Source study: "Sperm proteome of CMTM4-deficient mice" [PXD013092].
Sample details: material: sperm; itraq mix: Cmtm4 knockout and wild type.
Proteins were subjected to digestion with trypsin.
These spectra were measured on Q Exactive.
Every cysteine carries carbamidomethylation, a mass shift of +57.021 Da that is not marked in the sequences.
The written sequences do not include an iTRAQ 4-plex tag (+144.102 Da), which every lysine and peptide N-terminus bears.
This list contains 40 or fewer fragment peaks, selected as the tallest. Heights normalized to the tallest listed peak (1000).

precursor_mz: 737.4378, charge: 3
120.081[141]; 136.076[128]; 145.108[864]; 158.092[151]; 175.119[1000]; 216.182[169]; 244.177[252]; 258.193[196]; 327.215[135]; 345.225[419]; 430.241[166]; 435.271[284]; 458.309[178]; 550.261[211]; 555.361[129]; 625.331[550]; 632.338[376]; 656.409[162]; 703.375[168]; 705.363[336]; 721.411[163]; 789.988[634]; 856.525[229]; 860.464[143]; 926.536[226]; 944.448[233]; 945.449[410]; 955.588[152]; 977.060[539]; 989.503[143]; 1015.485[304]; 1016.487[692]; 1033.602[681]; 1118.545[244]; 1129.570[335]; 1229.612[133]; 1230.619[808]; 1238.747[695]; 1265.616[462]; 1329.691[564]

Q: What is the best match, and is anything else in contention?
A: LTSADALRPSVVSITGPLIR, probability 0.99

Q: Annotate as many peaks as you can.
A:
- 175.12: y1
- 145.11: whole tag
- 1238.75: y12
- 789.99: y15^2+
- 977.06: y19^2+
- 632.34: b5
- 856.53: y8
- 926.54: y18^2+
- 258.19: b1
- 703.38: b6
- 721.41: b13^2+
- 656.41: y6
- 955.59: y9
- 158.09: y1-NH3
- 555.36: y5

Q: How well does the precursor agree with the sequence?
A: Calc. m/z 737.4378, error 0.0 ppm.